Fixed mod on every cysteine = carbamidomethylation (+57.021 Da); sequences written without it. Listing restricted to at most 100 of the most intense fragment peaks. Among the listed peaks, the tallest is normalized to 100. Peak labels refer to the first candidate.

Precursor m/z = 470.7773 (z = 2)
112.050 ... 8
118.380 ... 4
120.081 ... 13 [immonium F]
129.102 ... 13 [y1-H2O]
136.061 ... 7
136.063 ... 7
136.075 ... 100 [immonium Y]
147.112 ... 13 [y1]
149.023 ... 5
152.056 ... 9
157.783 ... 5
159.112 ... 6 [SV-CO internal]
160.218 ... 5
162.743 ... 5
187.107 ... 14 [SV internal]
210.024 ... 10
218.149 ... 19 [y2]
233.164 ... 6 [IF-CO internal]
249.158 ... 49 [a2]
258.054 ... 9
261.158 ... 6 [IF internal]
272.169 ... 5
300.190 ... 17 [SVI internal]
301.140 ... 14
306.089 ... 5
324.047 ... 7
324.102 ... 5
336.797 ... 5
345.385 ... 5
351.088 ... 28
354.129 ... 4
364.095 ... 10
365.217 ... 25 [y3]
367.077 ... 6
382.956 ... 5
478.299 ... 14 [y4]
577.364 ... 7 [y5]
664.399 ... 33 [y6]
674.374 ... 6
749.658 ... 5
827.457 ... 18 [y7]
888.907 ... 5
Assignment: LYSVIFAK [very high]
PTMs: none
Precursor error: -3.1 ppm
Bonds covered: 7 of 7
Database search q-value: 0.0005
Protein: A-kinase anchor protein 3 (AKAP3, O77797)
Protein positions: 388-395
Protein's organism: Bos taurus
Measured neutral mass: 939.540 Da
Residues whose order the peaks leave open: none

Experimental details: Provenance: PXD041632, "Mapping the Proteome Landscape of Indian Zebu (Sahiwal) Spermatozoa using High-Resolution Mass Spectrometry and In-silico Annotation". Origin (species): Bos taurus. Experimental condition: strain: Sahiwal; material: spermatozoa. Digestion: trypsin. MS instrument: maXis.